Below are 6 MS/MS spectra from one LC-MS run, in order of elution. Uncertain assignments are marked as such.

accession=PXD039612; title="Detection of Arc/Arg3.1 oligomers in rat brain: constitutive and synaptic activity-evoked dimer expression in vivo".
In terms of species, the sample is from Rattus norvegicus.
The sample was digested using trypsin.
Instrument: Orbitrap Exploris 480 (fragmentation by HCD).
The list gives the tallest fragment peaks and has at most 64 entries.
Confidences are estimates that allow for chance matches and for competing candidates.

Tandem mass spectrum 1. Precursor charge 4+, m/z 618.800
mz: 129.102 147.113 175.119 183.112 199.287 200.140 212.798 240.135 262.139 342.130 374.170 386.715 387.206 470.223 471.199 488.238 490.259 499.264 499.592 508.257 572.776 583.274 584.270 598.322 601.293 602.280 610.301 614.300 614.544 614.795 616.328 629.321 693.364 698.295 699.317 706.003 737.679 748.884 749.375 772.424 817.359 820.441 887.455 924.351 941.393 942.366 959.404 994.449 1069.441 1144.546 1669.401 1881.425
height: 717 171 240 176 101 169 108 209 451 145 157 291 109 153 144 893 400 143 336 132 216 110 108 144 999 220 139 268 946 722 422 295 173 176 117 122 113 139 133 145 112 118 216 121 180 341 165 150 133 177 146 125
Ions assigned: none made
Candidates: not identified
Observed mass: 2471.171 Da

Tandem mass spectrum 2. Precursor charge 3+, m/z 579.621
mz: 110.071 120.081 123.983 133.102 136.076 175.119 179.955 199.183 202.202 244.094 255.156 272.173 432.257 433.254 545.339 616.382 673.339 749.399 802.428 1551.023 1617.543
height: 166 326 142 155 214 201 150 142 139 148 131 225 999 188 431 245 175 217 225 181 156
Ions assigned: {"175.119": "y1+ +R", "432.257": "y4+ +GLS", "545.339": "y5+ +L", "616.382": "y6+ +A", "802.428": "y8+ +AD", "244.094": "int. EN"}
Candidates: {"LVENM[Oxidation]SSGTADALGLSR": "90%"}
Modified residues: oxidation on M5 | Bonds covered: 5 of 16 | From protein: PRKCA-binding protein (Pick1, Q9EP80) | Residues: 125-141 | Organism: Rattus norvegicus | Observed mass: 1735.841 Da

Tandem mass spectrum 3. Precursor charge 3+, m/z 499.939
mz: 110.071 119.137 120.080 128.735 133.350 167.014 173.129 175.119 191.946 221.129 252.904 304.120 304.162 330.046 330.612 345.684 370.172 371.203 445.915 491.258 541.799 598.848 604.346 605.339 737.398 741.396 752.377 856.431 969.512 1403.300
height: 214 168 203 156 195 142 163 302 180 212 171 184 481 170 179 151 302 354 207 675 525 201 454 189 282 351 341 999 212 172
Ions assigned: none made
Candidates: none found
Observed mass: 1496.795 Da

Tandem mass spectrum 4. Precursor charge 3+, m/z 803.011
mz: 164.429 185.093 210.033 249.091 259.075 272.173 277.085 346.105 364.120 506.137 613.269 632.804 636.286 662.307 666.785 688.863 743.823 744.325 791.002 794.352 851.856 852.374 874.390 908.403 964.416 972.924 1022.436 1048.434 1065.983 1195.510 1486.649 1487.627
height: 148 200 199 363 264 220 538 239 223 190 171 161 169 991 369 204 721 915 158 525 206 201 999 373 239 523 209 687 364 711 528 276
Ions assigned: none made
Candidates: none found
Observed mass: 2406.011 Da

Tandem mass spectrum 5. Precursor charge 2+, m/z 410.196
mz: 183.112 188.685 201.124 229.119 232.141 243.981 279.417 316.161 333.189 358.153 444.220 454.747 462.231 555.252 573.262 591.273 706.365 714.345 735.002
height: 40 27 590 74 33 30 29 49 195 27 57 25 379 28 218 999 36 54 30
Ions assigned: {"232.141": "y2+ +GR", "462.231": "y4+ +TE", "591.273": "y5+ +E", "229.119": "b2+ +EV", "444.220": "y4-H2O+", "573.262": "y5-H2O+", "201.124": "a2+"}
Candidates: {"EVETEGR": "40%", "EVEETGR": "20%"}
The peaks leave doubt about the order of one residue pair.
Observed mass: 818.377 Da

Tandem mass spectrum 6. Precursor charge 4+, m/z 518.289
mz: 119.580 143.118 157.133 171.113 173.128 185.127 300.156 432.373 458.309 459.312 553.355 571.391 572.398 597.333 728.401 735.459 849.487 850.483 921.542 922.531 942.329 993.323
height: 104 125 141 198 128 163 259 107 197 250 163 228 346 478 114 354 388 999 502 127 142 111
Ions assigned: none made
Candidates: unassigned
Observed mass: 2069.127 Da